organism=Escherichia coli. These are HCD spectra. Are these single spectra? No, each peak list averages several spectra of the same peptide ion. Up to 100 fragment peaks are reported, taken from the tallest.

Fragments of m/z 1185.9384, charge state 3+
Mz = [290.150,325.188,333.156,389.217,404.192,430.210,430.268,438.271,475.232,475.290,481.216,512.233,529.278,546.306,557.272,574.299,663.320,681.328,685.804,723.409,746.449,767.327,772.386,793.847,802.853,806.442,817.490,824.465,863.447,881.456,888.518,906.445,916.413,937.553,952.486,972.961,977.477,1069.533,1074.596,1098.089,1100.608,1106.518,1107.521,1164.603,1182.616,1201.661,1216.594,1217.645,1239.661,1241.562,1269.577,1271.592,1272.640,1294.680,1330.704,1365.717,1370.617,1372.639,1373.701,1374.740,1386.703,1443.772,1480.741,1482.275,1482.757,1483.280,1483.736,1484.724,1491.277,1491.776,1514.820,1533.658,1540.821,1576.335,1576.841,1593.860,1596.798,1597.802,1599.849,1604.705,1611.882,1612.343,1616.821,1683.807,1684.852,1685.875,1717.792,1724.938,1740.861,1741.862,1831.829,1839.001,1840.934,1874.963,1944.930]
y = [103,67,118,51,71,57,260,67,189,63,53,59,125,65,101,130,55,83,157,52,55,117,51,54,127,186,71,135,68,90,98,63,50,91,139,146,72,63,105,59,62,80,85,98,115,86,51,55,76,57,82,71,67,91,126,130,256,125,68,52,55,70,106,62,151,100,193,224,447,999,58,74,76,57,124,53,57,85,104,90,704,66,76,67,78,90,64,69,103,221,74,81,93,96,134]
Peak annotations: 475.290 [y4] | 746.449 [y7] | 817.490 [y8] | 888.518 [y9] | 1074.596 [y10] | 1294.680 [y12] | 1365.717 [y13] | 1480.741 [y14] | 1272.640 [y24++] | 1386.703 [y26++] | 1491.776 [y28++] | 1576.841 [y30++] | 1612.343 [y31++] | 1685.875 [y32++] | 333.156 [b3] | 404.192 [b4] | 475.232 [b5] | 574.299 [b6] | 1484.724 [b29++] | 529.278 [y10-NH3++] | 863.447 [y16-NH3++] | 1482.757 [y28-H2O++] | 1483.280 [y28-NH3++] | 1740.861 [y33-H2O++] | 557.272 [b6-NH3] | 881.456 [b9-H2O] | 1596.798 [b31-NH3++] | 546.306 [a6] | 290.150 [int(FAA)] | 389.217 [int(FAAV)]
Likeliest peptide: GQFAAVPLN[+0.9840]ILGDKTTADYVDAGYWAASAIKEAK, very high
Molecular formula: C162H247N39O51
Explained intensity: 36%
Backbone bonds with an ion: 16 of 33